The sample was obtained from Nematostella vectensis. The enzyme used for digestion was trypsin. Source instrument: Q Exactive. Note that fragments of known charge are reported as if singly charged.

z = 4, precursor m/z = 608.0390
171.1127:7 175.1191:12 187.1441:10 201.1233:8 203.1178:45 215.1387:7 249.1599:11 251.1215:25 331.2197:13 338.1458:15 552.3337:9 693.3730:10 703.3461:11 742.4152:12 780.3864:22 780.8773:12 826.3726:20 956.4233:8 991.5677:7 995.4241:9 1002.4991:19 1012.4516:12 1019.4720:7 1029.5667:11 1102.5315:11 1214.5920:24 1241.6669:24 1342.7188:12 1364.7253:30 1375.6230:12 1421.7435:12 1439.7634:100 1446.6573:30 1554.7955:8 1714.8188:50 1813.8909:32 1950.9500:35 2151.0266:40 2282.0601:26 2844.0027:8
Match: FMAEHVC(cam)DPTSYGIYIVDRR (firm)
Mods: carbamidomethylation on C7; Calculated mass: 2428.1304 Da; Mass error: -1.4 ppm; Explained intensity: 54%; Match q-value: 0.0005; Organism: Nematostella vectensis; Precursor neutral mass: 2428.127 Da
Ions assigned: y1 = 175.1191; y2 = 331.2197; y8 = 991.5677; y10 = 1241.6669; y11 = 1342.7188; y12 = 1439.7634; y13 = 1554.7955; y14 = 1714.8188; y15 = 1813.8909; y16 = 1950.9500; y18 = 2151.0266; y19 = 2282.0601; y12-H2O = 1421.7435; a2 = 251.1215; int. GI = 171.1127; int. AEH = 338.1458